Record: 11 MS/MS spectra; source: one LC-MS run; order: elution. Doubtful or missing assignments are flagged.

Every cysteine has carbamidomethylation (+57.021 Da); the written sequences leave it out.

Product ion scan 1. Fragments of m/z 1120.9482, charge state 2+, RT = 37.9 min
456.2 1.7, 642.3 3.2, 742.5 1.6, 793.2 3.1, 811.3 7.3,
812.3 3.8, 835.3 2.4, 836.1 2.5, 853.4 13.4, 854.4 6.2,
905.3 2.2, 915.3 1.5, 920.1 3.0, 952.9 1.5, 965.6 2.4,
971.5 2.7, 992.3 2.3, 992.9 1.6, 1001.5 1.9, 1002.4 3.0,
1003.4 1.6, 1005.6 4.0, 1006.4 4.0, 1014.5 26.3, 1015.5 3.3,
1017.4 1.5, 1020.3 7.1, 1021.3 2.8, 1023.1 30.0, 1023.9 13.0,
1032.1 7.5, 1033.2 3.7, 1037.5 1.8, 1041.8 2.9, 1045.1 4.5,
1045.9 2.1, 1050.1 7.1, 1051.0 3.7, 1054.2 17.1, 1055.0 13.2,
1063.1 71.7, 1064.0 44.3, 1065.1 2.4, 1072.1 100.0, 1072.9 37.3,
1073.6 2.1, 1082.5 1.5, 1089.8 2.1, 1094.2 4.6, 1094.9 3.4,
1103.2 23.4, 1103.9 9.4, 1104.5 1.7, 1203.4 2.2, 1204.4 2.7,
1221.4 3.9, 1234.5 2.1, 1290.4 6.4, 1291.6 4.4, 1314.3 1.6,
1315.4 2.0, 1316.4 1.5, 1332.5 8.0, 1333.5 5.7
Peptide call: DSLSTHTS[+79.9663]PSQS[+79.9663]PNSVHGSR [0.75]; or DSLS[+79.9663]THTSPSQS[+79.9663]PNSVHGSR [0.05]; or DSLST[+79.9663]HTSPSQS[+79.9663]PNSVHGSR [0.05]; or DS[+79.9663]LSTHTSPSQS[+79.9663]PNSVHGSR [0.05]
Annotated peaks for the first candidate: 456.2 (y4), 642.3 (y6), 853.4 (y8), 1020.3 (y9), 1332.5 (y12), 1063.1 (y19++), 1221.4 (b11), 835.3 (y8-H2O), 1002.4 (y9-H2O), 1234.5 (y12-H3PO4), 1014.5 (y19-H3PO4++), 1054.2 (y19-H2O++), 811.3 (b8-H3PO4), 1203.4 (b11-H2O), 1204.4 (b11-NH3), 1290.4 (b12-H3PO4), 1072.1 (precursor-H3PO4++), 812.3 (b8-H3PO4 M+1), 854.4 (y8 M+1), 1021.3 (y9 M+1), 1291.6 (b12-H3PO4 M+1), 1333.5 (y12 M+1)

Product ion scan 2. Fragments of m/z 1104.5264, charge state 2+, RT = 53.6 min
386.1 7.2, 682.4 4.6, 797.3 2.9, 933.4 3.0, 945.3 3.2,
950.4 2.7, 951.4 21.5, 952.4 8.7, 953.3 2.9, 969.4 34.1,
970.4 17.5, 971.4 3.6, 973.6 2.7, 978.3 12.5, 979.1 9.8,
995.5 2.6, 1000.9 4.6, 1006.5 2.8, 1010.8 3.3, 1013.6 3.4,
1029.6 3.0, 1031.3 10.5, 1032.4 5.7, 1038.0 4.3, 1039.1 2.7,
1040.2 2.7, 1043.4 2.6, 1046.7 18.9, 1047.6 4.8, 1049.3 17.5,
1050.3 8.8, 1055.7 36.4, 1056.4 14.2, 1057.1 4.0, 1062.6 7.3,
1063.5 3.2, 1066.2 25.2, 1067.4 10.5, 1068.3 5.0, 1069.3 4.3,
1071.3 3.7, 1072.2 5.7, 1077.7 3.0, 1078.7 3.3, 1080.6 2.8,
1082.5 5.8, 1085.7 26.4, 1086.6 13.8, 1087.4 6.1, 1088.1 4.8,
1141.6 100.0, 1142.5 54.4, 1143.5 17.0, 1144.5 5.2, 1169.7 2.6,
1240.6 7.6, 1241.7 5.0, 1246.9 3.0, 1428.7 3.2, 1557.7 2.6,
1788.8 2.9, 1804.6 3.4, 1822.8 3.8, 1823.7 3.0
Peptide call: AT[+79.9663]PATEESTVPATQSSALPAAK [0.85]; or ATPAT[+79.9663]EESTVPATQSSALPAAK [0.05]
Monoisotopic mass: 2207.0359 Da | Intensity explained: 56%
Annotated peaks for the first candidate: 386.1 (y4), 973.6 (y10), 1141.6 (y12), 1240.6 (y13), 1428.7 (y15), 1557.7 (y16), 978.3 (y20++), 1822.8 (b18), 682.4 (b7-H3PO4), 950.4 (b9-H2O), 969.4 (b10-H3PO4), 1049.3 (b10-H2O), 1066.2 (b11-H3PO4), 1804.6 (b18-H2O), 1055.7 (precursor-H3PO4++), 970.4 (b10-H3PO4 M+1), 1050.3 (b10-H2O M+1), 1142.5 (y12 M+1), 1241.7 (y13 M+1), 1823.7 (b18 M+1)

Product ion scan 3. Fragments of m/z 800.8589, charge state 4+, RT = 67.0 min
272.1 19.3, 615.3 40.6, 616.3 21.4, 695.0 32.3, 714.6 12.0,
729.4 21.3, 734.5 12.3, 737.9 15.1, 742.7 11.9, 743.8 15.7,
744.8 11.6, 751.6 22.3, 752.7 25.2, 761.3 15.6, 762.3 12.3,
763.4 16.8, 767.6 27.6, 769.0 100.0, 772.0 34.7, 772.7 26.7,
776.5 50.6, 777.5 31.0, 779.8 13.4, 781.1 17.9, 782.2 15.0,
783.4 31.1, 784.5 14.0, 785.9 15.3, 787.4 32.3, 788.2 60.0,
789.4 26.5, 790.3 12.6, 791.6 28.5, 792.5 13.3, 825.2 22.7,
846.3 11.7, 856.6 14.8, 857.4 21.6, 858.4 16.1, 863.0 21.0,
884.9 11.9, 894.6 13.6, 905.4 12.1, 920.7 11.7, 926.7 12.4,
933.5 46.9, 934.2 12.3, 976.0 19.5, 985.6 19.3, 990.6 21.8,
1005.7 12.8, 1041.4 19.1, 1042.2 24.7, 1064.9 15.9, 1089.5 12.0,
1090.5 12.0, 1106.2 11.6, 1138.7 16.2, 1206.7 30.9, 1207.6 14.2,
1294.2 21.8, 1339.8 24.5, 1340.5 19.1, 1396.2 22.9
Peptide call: VDNSSLTGESEPQTRS[+79.9663]PDFTNENPLETR [0.65]; or VDNSSLTGESEPQT[+79.9663]RSPDFTNENPLETR [0.10]
Annotated peaks for the first candidate: 615.3 (y5), 729.4 (y6), 1041.4 (y17++), 695.0 (y17+++), 737.9 (y18+++), 990.6 (b10), 933.5 (b17++), 1064.9 (b19++), 751.6 (y13-H3PO4++), 714.6 (b14-H2O++), 884.9 (b16++ or b17-H3PO4++), 1106.2 (y18++ or b20-H2O++), 776.5 (precursor-H3PO4++++)

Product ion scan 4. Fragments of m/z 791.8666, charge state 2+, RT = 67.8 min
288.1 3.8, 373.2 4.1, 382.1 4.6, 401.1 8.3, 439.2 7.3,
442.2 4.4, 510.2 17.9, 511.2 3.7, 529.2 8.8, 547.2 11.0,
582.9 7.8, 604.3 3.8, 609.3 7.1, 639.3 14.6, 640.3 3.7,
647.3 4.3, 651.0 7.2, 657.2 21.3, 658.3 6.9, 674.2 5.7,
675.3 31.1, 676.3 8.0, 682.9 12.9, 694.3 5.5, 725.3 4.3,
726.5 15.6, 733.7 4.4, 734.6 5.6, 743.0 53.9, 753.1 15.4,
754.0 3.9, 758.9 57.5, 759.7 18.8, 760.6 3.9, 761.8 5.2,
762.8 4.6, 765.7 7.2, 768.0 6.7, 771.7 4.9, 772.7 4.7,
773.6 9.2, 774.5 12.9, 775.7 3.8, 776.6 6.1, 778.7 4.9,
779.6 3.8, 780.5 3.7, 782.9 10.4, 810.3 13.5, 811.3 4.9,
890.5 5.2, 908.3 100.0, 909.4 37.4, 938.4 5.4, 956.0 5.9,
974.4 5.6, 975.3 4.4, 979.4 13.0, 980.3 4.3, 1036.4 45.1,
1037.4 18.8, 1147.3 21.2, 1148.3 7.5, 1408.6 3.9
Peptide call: AFSIQGAPSDS[+79.9663]GPLR [0.98]
Monoisotopic mass: 1581.7188 Da | Intensity explained: 59%
Annotated peaks: 442.2 (y4), 609.3 (y5), 908.3 (y8), 979.4 (y9), 1036.4 (y10), 582.9 (y11++), 639.3 (y12++), 682.9 (y13++), 547.2 (b5), 604.3 (b6), 675.3 (b7), 974.4 (b10), 1408.6 (b14), 810.3 (y8-H3PO4), 890.5 (y8-H2O), 938.4 (y10-H3PO4), 401.1 (b4-H2O), 529.2 (b5-H2O), 657.2 (b7-H2O), 647.3 (a7), 743.0 (precursor-H3PO4++), 782.9 (precursor-H2O++), 676.3 (b7 M+1), 909.4 (y8 M+1), 975.3 (b10 M+1), 980.3 (y9 M+1), 1037.4 (y10 M+1)

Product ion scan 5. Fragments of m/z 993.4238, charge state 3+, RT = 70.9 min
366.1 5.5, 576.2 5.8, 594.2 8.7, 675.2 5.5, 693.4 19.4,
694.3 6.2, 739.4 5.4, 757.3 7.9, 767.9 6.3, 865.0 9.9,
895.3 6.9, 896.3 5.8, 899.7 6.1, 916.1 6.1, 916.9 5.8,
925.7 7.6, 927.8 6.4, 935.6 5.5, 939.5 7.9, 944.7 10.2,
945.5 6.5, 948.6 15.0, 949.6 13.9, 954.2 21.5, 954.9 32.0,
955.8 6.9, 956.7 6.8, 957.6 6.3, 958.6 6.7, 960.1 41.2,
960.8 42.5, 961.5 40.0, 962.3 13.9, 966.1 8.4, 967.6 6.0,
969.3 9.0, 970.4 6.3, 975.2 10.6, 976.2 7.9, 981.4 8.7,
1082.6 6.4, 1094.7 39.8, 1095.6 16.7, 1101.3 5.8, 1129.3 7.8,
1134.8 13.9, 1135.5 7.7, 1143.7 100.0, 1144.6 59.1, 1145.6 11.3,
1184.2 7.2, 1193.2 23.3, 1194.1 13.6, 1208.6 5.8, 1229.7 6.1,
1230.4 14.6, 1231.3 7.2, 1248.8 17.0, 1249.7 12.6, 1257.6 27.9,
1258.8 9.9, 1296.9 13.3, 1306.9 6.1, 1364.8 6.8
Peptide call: YSDVEVPASVTGHSFASDGDSGTCS[+79.9663]PLR [0.85]; or YSDVEVPASVTGHSFASDGDS[+79.9663]GTCSPLR [0.05]; or YSDVEVPASVTGHSFASDGDSGT[+79.9663]CSPLR [0.05]
Monoisotopic mass: 2977.2437 Da | Intensity explained: 40%
Annotated peaks for the first candidate: 1129.3 (y10), 916.1 (y17++), 1143.7 (y22++), 1193.2 (y23++), 1257.6 (y24++), 1364.8 (y26++), 366.1 (b3), 594.2 (b5), 693.4 (b6), 948.6 (b9), 954.2 (b19++), 1208.6 (y24-H3PO4++), 576.2 (b5-H2O), 675.2 (b6-H2O), 1094.7 (y22-H3PO4++ or y21++), 1248.8 (b25-H3PO4++ or y24-H2O++), 960.8 (precursor-H3PO4+++)

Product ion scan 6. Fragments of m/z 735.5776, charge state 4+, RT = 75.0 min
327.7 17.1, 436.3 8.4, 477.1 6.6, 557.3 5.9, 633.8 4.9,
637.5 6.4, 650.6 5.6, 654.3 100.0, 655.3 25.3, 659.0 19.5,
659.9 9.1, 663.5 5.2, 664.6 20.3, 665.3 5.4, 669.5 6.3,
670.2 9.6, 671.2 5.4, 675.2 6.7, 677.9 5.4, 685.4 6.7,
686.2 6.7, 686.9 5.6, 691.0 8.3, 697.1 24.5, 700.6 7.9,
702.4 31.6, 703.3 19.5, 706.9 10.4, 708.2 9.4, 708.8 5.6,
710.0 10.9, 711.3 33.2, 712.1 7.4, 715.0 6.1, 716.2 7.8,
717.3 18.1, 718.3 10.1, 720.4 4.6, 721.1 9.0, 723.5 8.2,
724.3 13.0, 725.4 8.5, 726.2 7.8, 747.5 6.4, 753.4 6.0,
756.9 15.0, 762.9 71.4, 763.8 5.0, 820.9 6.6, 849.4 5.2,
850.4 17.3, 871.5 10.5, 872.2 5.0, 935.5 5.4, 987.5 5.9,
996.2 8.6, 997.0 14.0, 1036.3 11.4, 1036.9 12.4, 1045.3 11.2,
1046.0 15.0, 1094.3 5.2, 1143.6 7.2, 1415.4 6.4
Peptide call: TYET[+79.9663]PPPS[+79.9663]PGLDPTFSNQPVPPDAVR [0.70]; or T[+79.9663]YETPPPS[+79.9663]PGLDPTFSNQPVPPDAVR [0.15]
Annotated peaks for the first candidate: 557.3 (y5), 654.3 (y6), 327.7 (y6++), 753.4 (y7), 850.4 (y8), 762.9 (y14++), 1415.4 (b12), 756.9 (b13++), 477.1 (b4-H3PO4), 935.5 (b8-H3PO4), 996.2 (b18-H3PO4++), 708.2 (b13-H3PO4++ or b12++), 1045.3 (b18++ or b19-H3PO4++), 711.3 (precursor-H3PO4++++), 655.3 (y6 M+1)

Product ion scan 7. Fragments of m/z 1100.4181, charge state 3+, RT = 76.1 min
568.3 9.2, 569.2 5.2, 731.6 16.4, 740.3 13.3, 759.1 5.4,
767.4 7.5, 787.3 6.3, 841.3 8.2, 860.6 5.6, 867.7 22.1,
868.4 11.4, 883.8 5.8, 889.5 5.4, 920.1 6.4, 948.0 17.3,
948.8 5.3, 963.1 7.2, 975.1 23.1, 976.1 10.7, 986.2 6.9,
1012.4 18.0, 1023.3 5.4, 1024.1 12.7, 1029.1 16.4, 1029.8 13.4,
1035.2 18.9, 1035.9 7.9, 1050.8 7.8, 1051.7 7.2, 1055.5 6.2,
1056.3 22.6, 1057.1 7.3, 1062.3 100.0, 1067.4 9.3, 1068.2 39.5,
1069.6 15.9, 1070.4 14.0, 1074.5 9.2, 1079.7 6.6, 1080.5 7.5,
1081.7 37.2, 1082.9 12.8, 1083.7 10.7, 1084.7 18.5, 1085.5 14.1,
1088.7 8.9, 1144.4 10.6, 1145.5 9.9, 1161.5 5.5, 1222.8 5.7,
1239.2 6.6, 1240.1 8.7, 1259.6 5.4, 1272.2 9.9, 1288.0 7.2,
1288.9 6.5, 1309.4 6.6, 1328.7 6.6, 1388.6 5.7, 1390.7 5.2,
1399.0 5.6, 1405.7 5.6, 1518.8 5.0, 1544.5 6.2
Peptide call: QGVDDIEKFEDEGAGFEES[+79.9663]S[+79.9663]ETGDYEEK [0.80]; or QGVDDIEKFEDEGAGFEES[+79.9663]SET[+79.9663]GDYEEK [0.05]
Annotated peaks for the first candidate: 568.3 (y4), 740.3 (y6), 841.3 (y7), 883.8 (y14++), 948.0 (y16++), 1012.4 (y17++), 1272.2 (y21++), 1161.5 (b10), 1405.7 (b12), 767.4 (b14++), 1081.7 (b19++), 1544.5 (y12-H2O), 1144.4 (b10-NH3), 1259.6 (b11-NH3), 1388.6 (b12-NH3), 1399.0 (b25-H3PO4++), 1068.2 (precursor-H3PO4+++)

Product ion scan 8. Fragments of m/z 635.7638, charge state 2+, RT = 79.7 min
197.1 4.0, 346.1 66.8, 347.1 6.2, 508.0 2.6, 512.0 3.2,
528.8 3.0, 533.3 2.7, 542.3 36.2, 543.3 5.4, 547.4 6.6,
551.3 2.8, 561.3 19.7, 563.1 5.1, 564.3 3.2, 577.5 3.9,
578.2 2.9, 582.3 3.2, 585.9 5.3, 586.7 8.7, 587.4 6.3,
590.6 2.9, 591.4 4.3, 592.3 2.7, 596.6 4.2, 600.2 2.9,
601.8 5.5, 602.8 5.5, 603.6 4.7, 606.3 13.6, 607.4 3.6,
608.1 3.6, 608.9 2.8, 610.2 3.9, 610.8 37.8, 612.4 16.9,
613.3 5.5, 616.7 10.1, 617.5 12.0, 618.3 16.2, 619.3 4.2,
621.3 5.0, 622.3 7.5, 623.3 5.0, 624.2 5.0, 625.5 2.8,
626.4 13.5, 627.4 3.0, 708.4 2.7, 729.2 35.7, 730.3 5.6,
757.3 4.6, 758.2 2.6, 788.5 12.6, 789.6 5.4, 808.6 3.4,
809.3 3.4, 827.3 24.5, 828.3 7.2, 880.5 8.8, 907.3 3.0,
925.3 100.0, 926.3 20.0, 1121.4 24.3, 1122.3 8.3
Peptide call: S[+79.9663]PTS[+79.9663]PVPVPVM [0.55]; or SPT[+79.9663]S[+79.9663]PVPVPVM [0.25]; or S[+79.9663]PT[+79.9663]SPVPVPVM [0.05]
Annotated peaks for the first candidate: 346.1 (y3), 542.3 (y5), 729.2 (b6), 925.3 (b8), 1121.4 (b10), 827.3 (b8-H3PO4), 907.3 (b8-H2O), 586.7 (precursor-H3PO4++), 543.3 (y5 M+1), 730.3 (b6 M+1), 828.3 (b8-H3PO4 M+1), 926.3 (b8 M+1), 1122.3 (b10 M+1)

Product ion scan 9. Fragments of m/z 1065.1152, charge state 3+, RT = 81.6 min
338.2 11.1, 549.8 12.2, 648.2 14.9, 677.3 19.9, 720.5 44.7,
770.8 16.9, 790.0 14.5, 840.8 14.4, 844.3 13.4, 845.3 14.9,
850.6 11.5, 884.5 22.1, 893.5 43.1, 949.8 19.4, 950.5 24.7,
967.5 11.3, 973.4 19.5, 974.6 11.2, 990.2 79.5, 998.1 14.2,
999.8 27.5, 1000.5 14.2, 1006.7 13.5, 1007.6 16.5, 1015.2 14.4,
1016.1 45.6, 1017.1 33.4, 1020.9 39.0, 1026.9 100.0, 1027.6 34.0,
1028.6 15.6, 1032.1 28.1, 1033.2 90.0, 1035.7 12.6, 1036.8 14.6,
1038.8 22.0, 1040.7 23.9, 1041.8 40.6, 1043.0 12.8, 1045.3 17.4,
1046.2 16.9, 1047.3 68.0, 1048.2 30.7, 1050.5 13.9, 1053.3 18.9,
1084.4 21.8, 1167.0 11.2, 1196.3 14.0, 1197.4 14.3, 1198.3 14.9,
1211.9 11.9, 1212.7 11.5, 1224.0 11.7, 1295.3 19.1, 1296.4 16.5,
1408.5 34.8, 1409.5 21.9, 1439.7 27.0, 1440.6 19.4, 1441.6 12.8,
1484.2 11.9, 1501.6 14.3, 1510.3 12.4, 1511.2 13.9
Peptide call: HQMS[+79.9663]CDDIEVLSTGTPLQQES[+79.9663]PELYR [0.90]
Monoisotopic mass: 3192.3182 Da | Intensity explained: 36%
Annotated peaks: 338.2 (y2), 677.3 (y5), 844.3 (y6), 973.4 (y7), 1439.7 (y11), 720.5 (y11++), 770.8 (y12++), 893.5 (y15++), 999.8 (y17++), 1196.3 (b9), 1295.3 (b10), 648.2 (b10++), 1408.5 (b11), 1047.3 (b18++), 1510.3 (b25++), 1084.4 (y8-NH3), 884.5 (y15-H2O++), 1015.2 (y18-H3PO4++), 549.8 (b9-H3PO4++), 1197.4 (b10-H3PO4), 998.1 (b18-H3PO4++), 1296.4 (b10 M+1), 1409.5 (b11 M+1), 1440.6 (y11 M+1)

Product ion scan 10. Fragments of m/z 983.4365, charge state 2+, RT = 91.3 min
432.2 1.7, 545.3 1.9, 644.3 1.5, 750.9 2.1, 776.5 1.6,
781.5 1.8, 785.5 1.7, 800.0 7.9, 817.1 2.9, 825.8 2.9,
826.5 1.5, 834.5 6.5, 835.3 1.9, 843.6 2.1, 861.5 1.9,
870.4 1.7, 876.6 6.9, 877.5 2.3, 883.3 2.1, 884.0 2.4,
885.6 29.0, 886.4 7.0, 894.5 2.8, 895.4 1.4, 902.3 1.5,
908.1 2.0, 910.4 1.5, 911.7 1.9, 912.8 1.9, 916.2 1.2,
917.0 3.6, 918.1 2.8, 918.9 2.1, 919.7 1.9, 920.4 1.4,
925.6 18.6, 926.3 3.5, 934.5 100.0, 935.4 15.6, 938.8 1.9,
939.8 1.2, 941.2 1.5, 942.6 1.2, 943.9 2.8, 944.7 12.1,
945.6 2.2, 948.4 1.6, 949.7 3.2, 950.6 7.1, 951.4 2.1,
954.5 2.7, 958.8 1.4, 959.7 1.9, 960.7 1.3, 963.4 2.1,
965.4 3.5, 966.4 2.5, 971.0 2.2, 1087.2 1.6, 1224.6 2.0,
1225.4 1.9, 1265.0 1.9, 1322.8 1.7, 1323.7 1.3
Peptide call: SLS[+79.9663]TSGES[+79.9663]LYHVLGLDK [0.55]; or SLS[+79.9663]TS[+79.9663]GESLYHVLGLDK [0.20]; or SLS[+79.9663]T[+79.9663]SGESLYHVLGLDK [0.15]
Annotated peaks for the first candidate: 944.7 (y8), 800.0 (y14++), 750.9 (y14-H3PO4++), 834.5 (y15-H3PO4++), 644.3 (b7-H3PO4), 934.5 (precursor-H3PO4++), 945.6 (y8 M+1)

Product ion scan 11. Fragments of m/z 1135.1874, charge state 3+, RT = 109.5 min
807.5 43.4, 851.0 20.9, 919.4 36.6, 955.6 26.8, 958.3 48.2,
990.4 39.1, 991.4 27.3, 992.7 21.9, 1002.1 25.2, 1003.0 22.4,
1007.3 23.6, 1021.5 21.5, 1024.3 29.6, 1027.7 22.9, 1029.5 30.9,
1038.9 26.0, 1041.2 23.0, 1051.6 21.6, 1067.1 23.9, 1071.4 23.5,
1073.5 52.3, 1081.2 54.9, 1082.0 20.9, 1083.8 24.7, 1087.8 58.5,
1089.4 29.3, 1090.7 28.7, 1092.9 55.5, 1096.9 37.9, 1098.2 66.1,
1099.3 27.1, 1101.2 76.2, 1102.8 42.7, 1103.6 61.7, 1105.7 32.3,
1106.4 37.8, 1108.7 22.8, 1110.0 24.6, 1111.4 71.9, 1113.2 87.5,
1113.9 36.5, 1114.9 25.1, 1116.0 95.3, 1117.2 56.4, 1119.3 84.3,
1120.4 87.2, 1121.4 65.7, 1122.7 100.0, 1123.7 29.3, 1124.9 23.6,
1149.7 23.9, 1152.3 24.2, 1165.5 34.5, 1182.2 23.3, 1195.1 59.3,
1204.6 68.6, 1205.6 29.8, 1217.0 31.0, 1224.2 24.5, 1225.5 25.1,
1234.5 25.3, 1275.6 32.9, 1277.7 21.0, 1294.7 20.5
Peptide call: HLS[+79.9663]NVSSTGSIDMVDS[+79.9663]PQLATLADEVSASLAK [0.10]; or HLSNVS[+79.9663]STGSIDMVDS[+79.9663]PQLATLADEVSASLAK [0.10]; or HLSNVS[+79.9663]S[+79.9663]TGSIDMVDSPQLATLADEVSASLAK [0.10]; or HLS[+79.9663]NVSS[+79.9663]TGSIDMVDSPQLATLADEVSASLAK [0.10]
Annotated peaks for the first candidate: 919.4 (y9), 990.4 (y10), 1103.6 (y11), 1204.6 (y12), 1275.6 (y13), 807.5 (y16++), 1051.6 (b20-H3PO4++), 1102.8 (precursor-H3PO4+++), 991.4 (y10 M+1), 1205.6 (y12 M+1)

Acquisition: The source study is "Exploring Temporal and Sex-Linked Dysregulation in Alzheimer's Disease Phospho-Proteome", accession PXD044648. The sample analysed here came from Mus musculus. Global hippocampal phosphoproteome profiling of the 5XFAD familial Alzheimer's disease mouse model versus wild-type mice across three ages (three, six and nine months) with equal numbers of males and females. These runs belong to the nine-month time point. Sample details: material: hippocampus; time: 9 months of age; extract: TiO2-enriched phosphopeptides. enzyme=trypsin. Acquisition details: instrument LTQ Orbitrap Elite, fragmentation CID. Fragments were measured at unit resolution, so match them within 0.5 m/z.